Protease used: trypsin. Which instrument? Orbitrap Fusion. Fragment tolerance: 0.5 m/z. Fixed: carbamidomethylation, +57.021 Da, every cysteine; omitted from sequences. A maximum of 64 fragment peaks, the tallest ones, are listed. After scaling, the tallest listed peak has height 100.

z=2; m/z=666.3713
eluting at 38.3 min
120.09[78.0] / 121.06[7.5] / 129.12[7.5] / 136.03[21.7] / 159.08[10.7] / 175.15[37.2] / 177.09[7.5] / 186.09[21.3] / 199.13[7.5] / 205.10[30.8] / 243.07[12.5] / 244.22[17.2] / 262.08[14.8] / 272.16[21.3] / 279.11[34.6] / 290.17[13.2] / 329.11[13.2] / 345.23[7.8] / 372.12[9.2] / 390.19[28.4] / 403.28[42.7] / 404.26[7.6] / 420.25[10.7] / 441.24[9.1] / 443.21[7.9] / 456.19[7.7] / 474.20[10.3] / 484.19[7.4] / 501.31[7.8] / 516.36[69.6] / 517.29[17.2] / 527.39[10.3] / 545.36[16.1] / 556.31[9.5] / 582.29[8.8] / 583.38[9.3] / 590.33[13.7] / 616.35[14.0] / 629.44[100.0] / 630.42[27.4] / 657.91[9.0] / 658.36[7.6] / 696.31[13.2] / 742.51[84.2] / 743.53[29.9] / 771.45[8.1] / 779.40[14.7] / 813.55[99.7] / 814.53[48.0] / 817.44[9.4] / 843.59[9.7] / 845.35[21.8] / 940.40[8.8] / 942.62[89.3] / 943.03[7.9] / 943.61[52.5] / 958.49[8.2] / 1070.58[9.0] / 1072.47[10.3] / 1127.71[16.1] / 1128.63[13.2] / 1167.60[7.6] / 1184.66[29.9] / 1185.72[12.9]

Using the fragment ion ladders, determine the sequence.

For precursor m/z 666.3713 and charge 2+: neutral mass 1330.728 Da.

y ladder, read from the C-terminal end, beginning with water plus a proton (19.018):
y1 175.15: +156.13 = R
y2 290.17: +115.02 = D
y3 403.28: +113.11 = L/I
y4 516.36: +113.08 = L/I
y5 629.44: +113.08 = L/I
y6 742.51: +113.07 = L/I
y7 813.55: +71.04 = A
y8 942.62: +129.07 = E
y9 1070.58: +127.96 = K/Q
y10 1127.71: +57.13 = G
y11 1184.66: +56.95 = G
Last y -> MH+ (whole peptide): 147.08 = F

The b series is read from the N-terminus and starts from a proton (1.007):
b2 205.10: +204.09 = possibly F + G, or G + M(+15.99) (order not shown)
b3 262.08: +56.98 = G
b4 390.19: +128.11 = K/Q
b6 590.33: +200.14 = possibly A + E, or L/I + S, or T + V (order not shown)

Spectrum assigned to FGGQEALIILDR (calc. 1330.725 Da). The ladders do not distinguish L from I or K from Q.

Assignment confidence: confident
Fragment ions:
mz,ion
175.15,y1 +R
290.17,y2 +D
403.28,y3 +L
516.36,y4 +I
629.44,y5 +I
742.51,y6 +L
813.55,y7 +A
942.62,y8 +E
1070.58,y9 +Q
1127.71,y10 +G
1184.66,y11 +G
205.10,b2 +FG
262.08,b3 +G
390.19,b4 +Q
590.33,b6 +EA
272.16,y2-H2O
1167.60,y11-NH3
244.22,b3-H2O
501.31,b5-H2O
177.09,a2
372.12,b4-H2O or y6^2
404.26,y3 M+1
517.29,y4 M+1
630.42,y5 M+1
743.53,y6 M+1
814.53,y7 M+1
1128.63,y10 M+1
1185.72,y11 M+1